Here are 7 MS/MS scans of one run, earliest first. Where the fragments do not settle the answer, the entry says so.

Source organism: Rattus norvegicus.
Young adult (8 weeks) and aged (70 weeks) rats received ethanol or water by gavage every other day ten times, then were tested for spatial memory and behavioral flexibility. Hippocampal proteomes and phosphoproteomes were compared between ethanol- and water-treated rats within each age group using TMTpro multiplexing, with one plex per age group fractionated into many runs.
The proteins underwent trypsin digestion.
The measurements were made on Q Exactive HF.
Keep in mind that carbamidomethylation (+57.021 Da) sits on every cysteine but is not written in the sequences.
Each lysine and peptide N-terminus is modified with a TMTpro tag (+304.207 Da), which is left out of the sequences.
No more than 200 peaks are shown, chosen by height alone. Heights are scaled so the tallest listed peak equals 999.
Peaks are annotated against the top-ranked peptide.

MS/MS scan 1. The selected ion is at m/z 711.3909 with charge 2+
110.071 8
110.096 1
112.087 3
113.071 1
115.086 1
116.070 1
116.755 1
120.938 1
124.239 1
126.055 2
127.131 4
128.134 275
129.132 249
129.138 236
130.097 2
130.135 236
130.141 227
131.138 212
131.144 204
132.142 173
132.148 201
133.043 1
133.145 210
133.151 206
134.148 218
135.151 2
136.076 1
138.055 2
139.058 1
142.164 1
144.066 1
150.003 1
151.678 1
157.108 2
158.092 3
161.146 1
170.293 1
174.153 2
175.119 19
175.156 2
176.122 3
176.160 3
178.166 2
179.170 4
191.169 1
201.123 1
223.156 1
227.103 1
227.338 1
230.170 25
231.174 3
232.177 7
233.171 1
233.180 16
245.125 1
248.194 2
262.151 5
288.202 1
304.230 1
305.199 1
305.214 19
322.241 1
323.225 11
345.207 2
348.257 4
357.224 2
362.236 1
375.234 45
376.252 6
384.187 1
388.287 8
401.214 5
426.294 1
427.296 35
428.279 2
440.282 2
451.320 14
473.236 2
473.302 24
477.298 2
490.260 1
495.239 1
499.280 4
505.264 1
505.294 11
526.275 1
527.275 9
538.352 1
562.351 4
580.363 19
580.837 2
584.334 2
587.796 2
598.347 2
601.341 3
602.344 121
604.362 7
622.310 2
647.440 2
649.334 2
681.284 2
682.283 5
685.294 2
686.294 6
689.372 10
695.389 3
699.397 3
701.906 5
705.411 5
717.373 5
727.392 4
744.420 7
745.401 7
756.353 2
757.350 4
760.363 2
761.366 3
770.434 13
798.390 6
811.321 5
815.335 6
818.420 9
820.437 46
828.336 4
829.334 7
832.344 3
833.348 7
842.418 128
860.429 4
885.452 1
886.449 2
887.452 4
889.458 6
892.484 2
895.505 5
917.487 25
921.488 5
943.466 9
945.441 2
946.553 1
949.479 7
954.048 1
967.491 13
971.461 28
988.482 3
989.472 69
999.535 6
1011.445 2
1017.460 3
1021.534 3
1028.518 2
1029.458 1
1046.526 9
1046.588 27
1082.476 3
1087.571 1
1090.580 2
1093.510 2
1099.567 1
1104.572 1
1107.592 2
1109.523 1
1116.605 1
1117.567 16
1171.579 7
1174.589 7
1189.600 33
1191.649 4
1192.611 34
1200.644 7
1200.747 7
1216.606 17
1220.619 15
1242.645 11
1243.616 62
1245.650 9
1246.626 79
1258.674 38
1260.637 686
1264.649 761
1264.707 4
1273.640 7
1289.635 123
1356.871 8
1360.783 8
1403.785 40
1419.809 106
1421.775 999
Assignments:
y1 +K	451.320
y2 +E(+21.98)	602.344
y3 +D	717.373
y4 +T	818.420
y5 +V	917.487
y6 +E	1046.526
b1 +A	376.252
b2 +E	505.294
b3 +V	604.362
b4 +T	705.411
b5 +D	820.437
b6 +E(+21.98)	971.461
y2-H2O	584.334
y6-H2O	1028.518
a1	348.257
a2	477.298
a6	943.466
parent	1421.775
intact tag	305.214
reporter	127.131
reporter	128.134
reporter	129.132
reporter	129.138
reporter	130.135
reporter	130.141
reporter	131.138
reporter	131.144
reporter	132.142
reporter	132.148
reporter	133.145
reporter	133.151
reporter	134.148
reporter	135.151
Matches:
1. AEVTDEK with a sodium ion in place of a proton (+21.982 Da) (unlocalised) - 35%

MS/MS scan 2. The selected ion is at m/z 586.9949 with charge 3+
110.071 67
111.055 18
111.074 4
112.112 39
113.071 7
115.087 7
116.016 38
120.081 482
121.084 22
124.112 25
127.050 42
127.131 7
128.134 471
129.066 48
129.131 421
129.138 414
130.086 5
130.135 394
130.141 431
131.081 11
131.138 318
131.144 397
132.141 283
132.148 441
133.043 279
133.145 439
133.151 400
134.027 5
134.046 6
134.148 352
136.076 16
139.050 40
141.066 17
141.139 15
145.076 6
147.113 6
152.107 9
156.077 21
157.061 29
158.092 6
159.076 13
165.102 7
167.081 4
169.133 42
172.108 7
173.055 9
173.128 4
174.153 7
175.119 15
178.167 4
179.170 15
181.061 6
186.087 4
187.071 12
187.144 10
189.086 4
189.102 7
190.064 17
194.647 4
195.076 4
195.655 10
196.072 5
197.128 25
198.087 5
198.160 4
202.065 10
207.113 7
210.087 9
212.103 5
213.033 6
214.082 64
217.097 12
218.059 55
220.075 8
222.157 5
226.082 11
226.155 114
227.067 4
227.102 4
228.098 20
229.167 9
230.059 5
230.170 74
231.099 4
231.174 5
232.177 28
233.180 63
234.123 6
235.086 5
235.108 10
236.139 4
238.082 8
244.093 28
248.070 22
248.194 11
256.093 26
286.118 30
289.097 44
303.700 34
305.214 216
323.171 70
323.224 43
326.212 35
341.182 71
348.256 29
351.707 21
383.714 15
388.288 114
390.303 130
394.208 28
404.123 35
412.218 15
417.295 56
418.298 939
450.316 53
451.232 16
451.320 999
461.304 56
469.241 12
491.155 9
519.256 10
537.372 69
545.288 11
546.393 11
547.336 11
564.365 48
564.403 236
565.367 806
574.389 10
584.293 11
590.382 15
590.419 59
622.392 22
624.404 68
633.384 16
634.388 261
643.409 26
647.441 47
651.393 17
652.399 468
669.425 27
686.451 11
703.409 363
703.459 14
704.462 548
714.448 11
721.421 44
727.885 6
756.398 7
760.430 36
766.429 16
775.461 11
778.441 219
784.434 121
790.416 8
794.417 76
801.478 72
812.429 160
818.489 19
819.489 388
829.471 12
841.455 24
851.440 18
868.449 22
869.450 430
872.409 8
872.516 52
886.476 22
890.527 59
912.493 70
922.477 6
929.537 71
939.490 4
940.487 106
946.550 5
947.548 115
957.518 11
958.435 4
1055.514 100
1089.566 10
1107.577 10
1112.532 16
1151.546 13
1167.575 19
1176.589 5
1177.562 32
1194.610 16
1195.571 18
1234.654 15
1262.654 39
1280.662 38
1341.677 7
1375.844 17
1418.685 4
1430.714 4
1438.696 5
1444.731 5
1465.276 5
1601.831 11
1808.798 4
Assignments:
y1 +K	451.320
y2 +L	564.403
y3 +T(-18.01)	647.441
y4 +G	704.462
y5 +D	819.489
y6 +A	890.527
y7 +G	947.548
y8 +C	1107.577
y9 +S	1194.610
y10 +F	1341.677
b1 +L	418.298
b2 +F	565.367
b3 +S	652.399
b4 +C	812.429
b5 +G	869.450
b6 +A	940.487
b7 +D	1055.514
b8 +G	1112.532
b9 +T(-18.01)	1195.571
y2-H2O	546.393
y4-H2O	686.451
y5-H2O	801.478
y6-H2O	872.516
y7-H2O	929.537
y8-H2O	1089.566
y8-H2O²⁺	545.288
y9-H2O	1176.589
b3-H2O	634.388
b4-H2O	794.417
b5-H2O	851.440
b6-H2O	922.477
b9-H2O	1177.562
a1	390.303
a2	537.372
a3	624.404
a4	784.434
a5	841.455
a6	912.493
a9	1167.575
internal-GT(-18.01)-CO	113.071
internal-GA	129.066
internal-GT(-18.01)	141.066
internal-AD-CO	159.076
internal-T(-18.01)L-CO	169.133
internal-DG	173.055
internal-AD	187.071
internal-CG-CO	190.064
internal-T(-18.01)L	197.128
internal-FS-CO	207.113
internal-FS-H2O	217.097
internal-CG	218.059
internal-SC-CO	220.075
internal-SC-H2O	230.059
internal-FS	235.108
internal-DGT(-18.01)-H2O	238.082
internal-GAD	244.093
internal-SC	248.070
internal-DGT(-18.01)	256.093
internal-CGA	289.097
internal-CGAD	404.123
imm. F	120.081
imm. C(cam)	133.043
intact tag	305.214
reporter	127.131
reporter	128.134
reporter	129.131
reporter	129.138
reporter	130.135
reporter	130.141
reporter	131.138
reporter	131.144
reporter	132.141
reporter	132.148
reporter	133.145
reporter	133.151
reporter	134.148
imm. F isotope	121.084
Matches:
1. LFSCGADGT(-18.01)LK - 90%
Precursor mass error: -0.2 ppm | Cleavages seen: 10 of 10

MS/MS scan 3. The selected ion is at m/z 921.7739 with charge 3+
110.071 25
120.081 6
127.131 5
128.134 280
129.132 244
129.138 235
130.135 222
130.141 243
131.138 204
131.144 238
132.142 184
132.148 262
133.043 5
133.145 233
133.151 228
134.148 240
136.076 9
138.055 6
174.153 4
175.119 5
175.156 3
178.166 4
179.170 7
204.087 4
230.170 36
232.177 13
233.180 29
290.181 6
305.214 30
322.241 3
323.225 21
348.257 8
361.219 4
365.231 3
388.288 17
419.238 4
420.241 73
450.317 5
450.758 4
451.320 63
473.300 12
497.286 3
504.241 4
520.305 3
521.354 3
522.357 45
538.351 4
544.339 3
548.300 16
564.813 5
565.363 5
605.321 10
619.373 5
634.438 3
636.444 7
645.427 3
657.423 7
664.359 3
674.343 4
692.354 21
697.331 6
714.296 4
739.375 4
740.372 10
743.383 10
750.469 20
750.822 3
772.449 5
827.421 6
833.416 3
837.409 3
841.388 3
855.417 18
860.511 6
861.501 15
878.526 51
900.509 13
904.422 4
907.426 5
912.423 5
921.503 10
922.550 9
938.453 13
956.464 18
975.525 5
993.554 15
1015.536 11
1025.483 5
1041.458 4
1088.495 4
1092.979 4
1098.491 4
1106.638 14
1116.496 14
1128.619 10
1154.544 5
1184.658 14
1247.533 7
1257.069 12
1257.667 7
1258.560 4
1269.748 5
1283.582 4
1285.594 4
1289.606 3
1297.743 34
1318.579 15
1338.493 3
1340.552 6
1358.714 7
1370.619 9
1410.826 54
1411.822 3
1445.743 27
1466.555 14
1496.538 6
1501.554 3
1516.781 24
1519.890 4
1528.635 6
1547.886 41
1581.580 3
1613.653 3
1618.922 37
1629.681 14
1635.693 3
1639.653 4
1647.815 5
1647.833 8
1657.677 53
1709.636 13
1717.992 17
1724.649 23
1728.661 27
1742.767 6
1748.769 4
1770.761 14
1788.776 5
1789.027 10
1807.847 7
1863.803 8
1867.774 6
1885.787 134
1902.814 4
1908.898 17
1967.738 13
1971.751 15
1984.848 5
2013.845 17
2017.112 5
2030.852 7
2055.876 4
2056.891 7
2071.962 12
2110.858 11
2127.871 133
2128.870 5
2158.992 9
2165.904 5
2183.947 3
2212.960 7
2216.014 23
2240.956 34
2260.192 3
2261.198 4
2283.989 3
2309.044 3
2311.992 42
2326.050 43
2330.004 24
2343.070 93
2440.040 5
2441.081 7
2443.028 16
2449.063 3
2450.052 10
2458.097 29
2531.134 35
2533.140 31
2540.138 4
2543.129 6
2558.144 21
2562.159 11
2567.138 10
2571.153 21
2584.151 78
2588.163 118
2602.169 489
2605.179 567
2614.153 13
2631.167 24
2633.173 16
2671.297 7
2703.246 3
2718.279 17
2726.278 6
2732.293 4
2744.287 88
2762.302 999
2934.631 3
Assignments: no ion series assigned
Matches: unknown

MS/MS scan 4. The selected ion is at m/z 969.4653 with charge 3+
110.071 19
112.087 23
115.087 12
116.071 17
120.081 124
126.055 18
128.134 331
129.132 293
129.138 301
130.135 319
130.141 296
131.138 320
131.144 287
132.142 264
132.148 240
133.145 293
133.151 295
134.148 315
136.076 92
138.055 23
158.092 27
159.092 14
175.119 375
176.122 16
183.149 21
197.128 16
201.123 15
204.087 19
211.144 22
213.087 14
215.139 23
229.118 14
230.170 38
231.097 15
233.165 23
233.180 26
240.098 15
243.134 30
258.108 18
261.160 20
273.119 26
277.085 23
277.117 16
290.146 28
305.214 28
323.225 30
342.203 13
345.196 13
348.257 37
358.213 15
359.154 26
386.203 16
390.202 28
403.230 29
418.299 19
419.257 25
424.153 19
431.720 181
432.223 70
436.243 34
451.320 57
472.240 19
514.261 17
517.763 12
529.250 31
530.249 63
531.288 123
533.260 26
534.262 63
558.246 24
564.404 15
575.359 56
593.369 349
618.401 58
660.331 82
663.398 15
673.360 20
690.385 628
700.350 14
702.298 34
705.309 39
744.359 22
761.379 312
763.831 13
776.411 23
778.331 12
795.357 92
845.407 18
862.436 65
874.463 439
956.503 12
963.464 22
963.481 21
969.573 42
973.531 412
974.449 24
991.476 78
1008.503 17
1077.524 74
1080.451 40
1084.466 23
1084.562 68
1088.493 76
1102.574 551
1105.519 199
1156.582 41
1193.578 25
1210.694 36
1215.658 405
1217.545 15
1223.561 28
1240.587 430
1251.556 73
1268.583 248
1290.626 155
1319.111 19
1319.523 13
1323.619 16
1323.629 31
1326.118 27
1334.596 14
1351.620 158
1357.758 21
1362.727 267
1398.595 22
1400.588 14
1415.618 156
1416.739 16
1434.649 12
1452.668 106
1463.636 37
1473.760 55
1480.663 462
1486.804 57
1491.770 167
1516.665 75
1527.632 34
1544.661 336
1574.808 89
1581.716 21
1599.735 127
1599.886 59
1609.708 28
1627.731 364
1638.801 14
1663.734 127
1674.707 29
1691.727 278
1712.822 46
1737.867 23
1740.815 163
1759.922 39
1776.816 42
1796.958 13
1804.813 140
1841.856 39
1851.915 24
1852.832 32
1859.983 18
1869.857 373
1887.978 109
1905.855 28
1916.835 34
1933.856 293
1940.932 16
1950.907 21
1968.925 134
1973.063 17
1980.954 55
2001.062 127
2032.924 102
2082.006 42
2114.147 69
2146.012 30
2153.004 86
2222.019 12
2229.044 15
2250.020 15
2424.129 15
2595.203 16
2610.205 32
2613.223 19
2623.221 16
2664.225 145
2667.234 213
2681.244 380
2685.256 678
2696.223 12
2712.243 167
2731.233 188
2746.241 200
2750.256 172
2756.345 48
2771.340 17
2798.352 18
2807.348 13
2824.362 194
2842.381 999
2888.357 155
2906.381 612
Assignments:
y1 +R	175.119
y2 +D	290.146
y3 +L	403.230
y4 +Q	531.288
y5 +E	660.331
y6 +T	761.379
y7 +L	874.463
y8 +V	973.531
y9 +E	1102.574
y10 +L	1215.658
y11 +F	1362.727
y12 +E	1491.770
y13 +M(+15.99)	1638.801
b1 +N	419.257
b2 +R	575.359
b3 +N(+0.98)	690.385
b5 +GD	862.436
b5²⁺	431.720
b6 +E	991.476
b7 +N	1105.519
b8 +Y	1268.583
b9 +M(+15.99)	1415.618
b10 +E	1544.661
b11 +F	1691.727
b12 +L	1804.813
b13 +E	1933.856
b14 +V	2032.924
b15 +L	2146.012
y1-NH3	158.092
y2-NH3	273.119
y3-NH3	386.203
y4-NH3	514.261
y6-NH3	744.359
y8-NH3	956.503
y9-H2O	1084.562
y12-H2O	1473.760
y13-CH4SO	1574.808
y14-CH4SO	1737.867
y15-CH4SO	1851.915
y16-CH4SO	1980.954
y18-CH4SO	2153.004
y20-CH4SO	2424.129
b3-NH3	673.360
b5-NH3	845.407
b6-NH3	974.449
b7-NH3	1088.493
b8-NH3	1251.556
b9-CH4SO	1351.620
b9-NH3	1398.595
b10-CH4SO	1480.663
b10-NH3	1527.632
b10-H2O²⁺	763.831
b11-CH4SO	1627.731
b11-NH3	1674.707
b12-CH4SO	1740.815
b13-CH4SO	1869.857
b13-NH3	1916.835
b14-CH4SO	1968.925
b15-CH4SO	2082.006
b16-H2O	2229.044
a6	963.481
a7	1077.524
a8	1240.587
a10	1516.665
a11	1663.734
a12	1776.816
a13	1905.855
parent-H2O³⁺	963.464
parent	2906.381
internal-LT-H2O	197.128
internal-EV-CO	201.123
internal-TE-H2O	213.087
internal-LT	215.139
internal-EV	229.118
internal-TE	231.097
internal-FL-CO	233.165
internal-EQ-H2O	240.098
internal-LE	243.134
internal-EQ	258.108
internal-FL	261.160
internal-M(+15.99)E	277.085
internal-EF	277.117
internal-LEV	342.203
internal-TEQ	359.154
internal-EFL	390.202
internal-M(+15.99)EF	424.153
internal-LTEQ	472.240
imm. R-NH3	112.087
imm. F	120.081
imm. Y	136.076
intact tag	305.214
reporter	128.134
reporter	129.132
reporter	129.138
reporter	130.135
reporter	130.141
reporter	131.138
reporter	131.144
reporter	132.142
reporter	132.148
reporter	133.145
reporter	133.151
reporter	134.148
y1 isotope	176.122
b5²⁺ isotope	432.223
Matches:
1. NRN(+0.98)GDENYM(+15.99)EFLEVLTEQLDR - 99%
Precursor mass error: +0.6 ppm | Cleavages seen: 19 of 20

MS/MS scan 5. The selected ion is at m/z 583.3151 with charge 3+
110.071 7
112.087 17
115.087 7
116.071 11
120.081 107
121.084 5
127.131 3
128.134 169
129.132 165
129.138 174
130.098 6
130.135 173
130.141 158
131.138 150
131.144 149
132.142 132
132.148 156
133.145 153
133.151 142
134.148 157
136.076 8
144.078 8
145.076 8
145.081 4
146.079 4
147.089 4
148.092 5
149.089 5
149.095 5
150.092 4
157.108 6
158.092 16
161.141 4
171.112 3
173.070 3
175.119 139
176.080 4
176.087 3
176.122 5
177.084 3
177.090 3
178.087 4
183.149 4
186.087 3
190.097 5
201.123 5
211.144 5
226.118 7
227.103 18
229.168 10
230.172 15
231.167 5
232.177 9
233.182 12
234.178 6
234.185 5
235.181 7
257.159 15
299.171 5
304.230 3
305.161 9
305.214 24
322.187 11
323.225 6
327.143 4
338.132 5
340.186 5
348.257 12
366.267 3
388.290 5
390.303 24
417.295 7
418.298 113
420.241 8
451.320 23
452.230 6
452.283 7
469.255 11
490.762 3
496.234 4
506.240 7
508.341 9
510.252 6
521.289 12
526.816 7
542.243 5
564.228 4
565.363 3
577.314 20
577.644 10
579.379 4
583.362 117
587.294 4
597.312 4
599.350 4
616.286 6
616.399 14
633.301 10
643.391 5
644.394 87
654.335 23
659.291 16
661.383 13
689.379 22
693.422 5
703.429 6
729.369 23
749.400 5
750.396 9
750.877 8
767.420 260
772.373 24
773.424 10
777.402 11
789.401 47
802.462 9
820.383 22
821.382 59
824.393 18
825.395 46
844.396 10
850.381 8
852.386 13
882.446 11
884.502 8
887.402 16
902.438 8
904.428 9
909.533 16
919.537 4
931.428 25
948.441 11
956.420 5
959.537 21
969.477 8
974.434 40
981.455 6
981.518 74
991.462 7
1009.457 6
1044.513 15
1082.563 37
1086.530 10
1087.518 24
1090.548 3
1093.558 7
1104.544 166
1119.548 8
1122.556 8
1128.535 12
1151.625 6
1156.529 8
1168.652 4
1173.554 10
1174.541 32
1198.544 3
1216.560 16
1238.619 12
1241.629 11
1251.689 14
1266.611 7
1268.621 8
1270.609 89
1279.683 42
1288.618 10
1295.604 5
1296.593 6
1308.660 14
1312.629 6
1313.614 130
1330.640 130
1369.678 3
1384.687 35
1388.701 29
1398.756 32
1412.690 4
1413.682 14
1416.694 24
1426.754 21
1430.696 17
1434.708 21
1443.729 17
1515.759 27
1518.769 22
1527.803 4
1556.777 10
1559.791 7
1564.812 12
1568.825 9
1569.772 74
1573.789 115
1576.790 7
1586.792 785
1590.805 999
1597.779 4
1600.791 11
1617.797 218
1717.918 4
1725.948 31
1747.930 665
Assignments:
y1 +R	175.119
y2 +F	322.187
y3 +F	469.255
y4 +Q	597.312
y5 +G	654.335
y6 +L	767.420
y7 +D(+21.98)	904.428
y8 +S	991.462
y8²⁺	496.234
y9 +L	1104.544
y11 +PE	1330.640
b1 +L	418.298
b3 +PE	644.394
b6 +LSD(+21.98)	981.518
b8 +LG	1151.625
b9 +Q	1279.683
b10 +F	1426.754
y1-H2O	157.108
y1-NH3	158.092
y2-NH3	305.161
y3-NH3	452.230
y6-NH3	750.396
y7-NH3	887.402
y8-NH3	974.434
y9-H2O	1086.530
y9-NH3	1087.518
y10-NH3	1216.560
y11-H2O	1312.629
y11-NH3	1313.614
a1	390.303
a3	616.399
a9	1251.689
a10	1398.756
parent-H2O³⁺	577.314
parent	1747.930
internal-LGQ	299.171
internal-LSD(+21.98)	338.132
internal-PEL	340.186
internal-PELSD(+21.98)	564.228
imm. R-NH3	112.087
imm. F	120.081
intact tag	305.214
reporter	127.131
reporter	128.134
reporter	129.132
reporter	129.138
reporter	130.135
reporter	130.141
reporter	131.138
reporter	131.144
reporter	132.142
reporter	132.148
reporter	133.145
reporter	133.151
reporter	134.148
imm. F isotope	121.084
y1 isotope	176.122
parent-H2O³⁺ isotope	577.644
Matches:
1. LPELSDLGQFFR and a sodium ion in place of a proton (+21.982 Da), position not fixed by the fragments - 90%

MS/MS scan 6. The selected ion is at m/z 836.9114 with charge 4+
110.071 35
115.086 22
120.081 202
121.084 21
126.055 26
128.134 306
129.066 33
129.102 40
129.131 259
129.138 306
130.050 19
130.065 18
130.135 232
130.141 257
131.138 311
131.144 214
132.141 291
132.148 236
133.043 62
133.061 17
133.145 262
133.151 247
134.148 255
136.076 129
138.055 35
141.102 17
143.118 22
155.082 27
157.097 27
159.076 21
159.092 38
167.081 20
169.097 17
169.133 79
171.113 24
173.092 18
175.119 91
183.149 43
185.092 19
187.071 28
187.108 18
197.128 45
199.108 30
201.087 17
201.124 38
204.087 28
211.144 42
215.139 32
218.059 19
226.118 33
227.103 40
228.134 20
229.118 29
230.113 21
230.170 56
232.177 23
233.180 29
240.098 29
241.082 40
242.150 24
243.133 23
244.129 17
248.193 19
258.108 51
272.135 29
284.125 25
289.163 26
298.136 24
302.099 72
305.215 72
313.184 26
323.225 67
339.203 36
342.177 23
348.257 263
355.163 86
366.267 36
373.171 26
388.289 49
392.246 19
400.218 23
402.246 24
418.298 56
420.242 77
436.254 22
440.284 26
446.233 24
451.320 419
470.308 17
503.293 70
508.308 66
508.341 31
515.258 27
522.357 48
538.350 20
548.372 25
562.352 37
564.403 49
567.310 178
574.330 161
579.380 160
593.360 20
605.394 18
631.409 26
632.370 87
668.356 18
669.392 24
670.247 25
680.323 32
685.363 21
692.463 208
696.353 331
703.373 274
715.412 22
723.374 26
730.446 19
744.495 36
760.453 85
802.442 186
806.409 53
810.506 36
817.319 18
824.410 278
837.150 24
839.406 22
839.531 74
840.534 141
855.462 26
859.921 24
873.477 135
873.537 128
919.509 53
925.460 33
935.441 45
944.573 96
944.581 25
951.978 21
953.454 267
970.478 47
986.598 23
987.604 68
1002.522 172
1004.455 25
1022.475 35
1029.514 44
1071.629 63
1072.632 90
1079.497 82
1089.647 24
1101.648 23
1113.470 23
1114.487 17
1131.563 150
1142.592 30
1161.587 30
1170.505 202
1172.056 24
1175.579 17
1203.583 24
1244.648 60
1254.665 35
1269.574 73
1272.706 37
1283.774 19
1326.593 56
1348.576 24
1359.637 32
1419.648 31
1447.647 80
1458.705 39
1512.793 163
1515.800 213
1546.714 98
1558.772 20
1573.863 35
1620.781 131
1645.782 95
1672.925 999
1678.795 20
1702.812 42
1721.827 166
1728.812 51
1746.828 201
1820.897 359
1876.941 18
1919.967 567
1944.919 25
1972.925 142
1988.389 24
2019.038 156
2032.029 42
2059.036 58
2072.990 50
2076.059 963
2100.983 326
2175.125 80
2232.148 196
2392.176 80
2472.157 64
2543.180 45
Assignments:
y1 +R	175.119
y2 +N	289.163
y3 +I	402.246
y4 +T	503.293
y5 +A	574.330
y6 +E	703.373
y7 +V	802.442
y8 +A	873.477
y9 +E	1002.522
y10 +E	1131.563
y11 +I	1244.648
y14 +PE(+21.98)Q	1620.781
y15 +T	1721.827
y16 +V	1820.897
y17 +V	1919.967
y18 +V	2019.038
y19 +G	2076.059
y20 +V	2175.125
y21 +G	2232.148
y22 +C	2392.176
b1 +D	420.242
b2 +F	567.310
b3 +E	696.353
b4 +Q	824.410
b5 +E	953.454
b7 +CG	1170.505
b8 +V	1269.574
b9 +G	1326.593
b15	1972.925
b16 +Q	2100.983
b19 +IEE	2472.157
b20 +A	2543.180
y2-NH3	272.135
y6-H2O	685.363
y8-H2O	855.462
y17-NH3²⁺	951.978
y19-NH3	2059.036
b5-H2O	935.441
a1	392.246
a3	668.356
a5	925.460
a15	1944.919
a16	2072.990
internal-GV-CO	129.102
internal-AV-CO	143.118
internal-AT-H2O	155.082
internal-GV	157.097
internal-AV	171.113
internal-AT	173.092
internal-TI-H2O	197.128
internal-TP	199.108
internal-EA	201.087
internal-VT	201.124
internal-TI	215.139
internal-CG	218.059
internal-IN	228.134
internal-VE	229.118
internal-EQ-CO	230.113
internal-EQ-H2O	240.098
internal-QI	242.150
internal-IE	243.133
internal-EQ	258.108
internal-ATIN	400.218
imm. F	120.081
imm. C(cam)	133.043
intact tag	305.215
reporter	128.134
reporter	129.131
reporter	129.138
reporter	130.135
reporter	130.141
reporter	131.138
reporter	131.144
reporter	132.141
reporter	132.148
reporter	133.145
reporter	133.151
reporter	134.148
imm. F isotope	121.084
Matches:
1. DFEQECGVGVVVTPEQIEEAVEATINR plus a sodium ion in place of a proton (+21.982 Da), site not determined - 90%

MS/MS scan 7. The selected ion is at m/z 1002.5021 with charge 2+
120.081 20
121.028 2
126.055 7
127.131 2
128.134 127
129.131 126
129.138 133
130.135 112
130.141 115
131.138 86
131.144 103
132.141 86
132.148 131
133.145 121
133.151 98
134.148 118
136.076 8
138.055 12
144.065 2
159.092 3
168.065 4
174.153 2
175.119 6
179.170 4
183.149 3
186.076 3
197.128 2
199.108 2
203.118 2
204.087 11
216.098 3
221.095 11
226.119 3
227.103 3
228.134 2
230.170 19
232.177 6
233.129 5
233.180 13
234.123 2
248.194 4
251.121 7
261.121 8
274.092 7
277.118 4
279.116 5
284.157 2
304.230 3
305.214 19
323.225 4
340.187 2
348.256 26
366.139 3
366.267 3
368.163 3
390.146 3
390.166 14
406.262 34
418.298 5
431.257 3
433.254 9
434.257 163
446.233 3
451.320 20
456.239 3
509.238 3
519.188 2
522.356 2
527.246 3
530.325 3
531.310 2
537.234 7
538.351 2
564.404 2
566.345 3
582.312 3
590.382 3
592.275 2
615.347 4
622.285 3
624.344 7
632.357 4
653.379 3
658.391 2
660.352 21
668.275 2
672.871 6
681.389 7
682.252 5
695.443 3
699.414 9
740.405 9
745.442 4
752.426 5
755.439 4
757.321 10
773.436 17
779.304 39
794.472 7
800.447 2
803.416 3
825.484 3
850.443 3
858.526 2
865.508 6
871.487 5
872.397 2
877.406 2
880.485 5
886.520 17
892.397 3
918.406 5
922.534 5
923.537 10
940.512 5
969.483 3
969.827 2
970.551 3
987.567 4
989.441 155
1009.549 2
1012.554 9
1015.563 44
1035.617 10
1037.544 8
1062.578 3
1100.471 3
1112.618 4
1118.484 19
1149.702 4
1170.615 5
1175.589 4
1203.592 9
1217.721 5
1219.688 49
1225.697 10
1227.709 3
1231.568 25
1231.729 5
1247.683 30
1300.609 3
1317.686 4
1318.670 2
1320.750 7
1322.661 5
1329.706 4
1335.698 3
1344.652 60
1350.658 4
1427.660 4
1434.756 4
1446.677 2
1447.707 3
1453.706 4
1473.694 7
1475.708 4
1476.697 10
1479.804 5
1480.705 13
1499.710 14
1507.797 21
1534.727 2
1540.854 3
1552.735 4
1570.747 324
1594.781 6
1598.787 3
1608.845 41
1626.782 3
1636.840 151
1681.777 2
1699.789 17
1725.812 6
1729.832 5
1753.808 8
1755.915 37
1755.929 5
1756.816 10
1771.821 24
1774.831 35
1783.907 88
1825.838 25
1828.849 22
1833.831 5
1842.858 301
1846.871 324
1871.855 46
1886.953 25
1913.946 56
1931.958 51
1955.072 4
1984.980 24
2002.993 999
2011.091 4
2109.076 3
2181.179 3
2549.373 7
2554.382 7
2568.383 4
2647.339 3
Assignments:
y2 +MA	221.095
y3 +F	368.163
y4 +E(+21.98)	519.188
y5 +Y	682.252
y6 +P	779.304
y8 +PI	989.441
y9 +E	1118.484
y10 +L	1231.568
y11 +L	1344.652
y12 +E	1473.694
y13 +P	1570.747
b1 +E	434.257
b2 +P	531.310
b3 +E	660.352
b4 +L	773.436
b5 +L	886.520
b6 +E	1015.563
b7 +P	1112.618
b8 +I	1225.697
b11 +PYE(+21.98)	1636.840
b12 +F	1783.907
y9-H2O	1100.471
y13-H2O	1552.735
a1	406.262
a3	632.357
a4	745.442
a5	858.526
a6	987.567
a11	1608.845
a12	1755.915
internal-PEL	340.187
internal-PELLE	582.312
internal-PIPYE(+21.98)	622.285
imm. F	120.081
imm. Y	136.076
intact tag	305.214
reporter	127.131
reporter	128.134
reporter	129.131
reporter	129.138
reporter	130.135
reporter	130.141
reporter	131.138
reporter	131.144
reporter	132.141
reporter	132.148
reporter	133.145
reporter	133.151
reporter	134.148
Matches:
1. EPELLEPIPYEFMA with a sodium ion in place of a proton (+21.982 Da); the site is not settled - 90%